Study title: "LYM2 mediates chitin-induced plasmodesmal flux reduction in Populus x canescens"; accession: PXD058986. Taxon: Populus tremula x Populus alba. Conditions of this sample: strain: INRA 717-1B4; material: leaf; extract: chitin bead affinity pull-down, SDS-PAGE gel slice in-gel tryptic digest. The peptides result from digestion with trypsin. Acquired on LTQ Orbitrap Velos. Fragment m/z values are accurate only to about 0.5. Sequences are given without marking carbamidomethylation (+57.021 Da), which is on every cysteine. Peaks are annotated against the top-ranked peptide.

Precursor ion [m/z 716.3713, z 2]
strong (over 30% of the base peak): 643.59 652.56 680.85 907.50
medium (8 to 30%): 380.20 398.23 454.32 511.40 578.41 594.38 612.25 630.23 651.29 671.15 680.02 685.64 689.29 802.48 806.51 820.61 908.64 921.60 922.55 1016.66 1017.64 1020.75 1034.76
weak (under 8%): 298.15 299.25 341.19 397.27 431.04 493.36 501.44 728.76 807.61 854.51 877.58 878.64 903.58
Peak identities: 341.19 is b4; 454.32 is y9²⁺; 578.41 is y6; 643.59 is y13-H2O²⁺; 652.56 is y13²⁺; 806.51 is y8; 807.61 is y8+i; 854.51 is b9; 907.50 is y9; 908.64 is y9+i; 1020.75 is y10
Peptide matches: {"GAPS(+27.99)ALTIDSSSAVK": "very low, 35%"}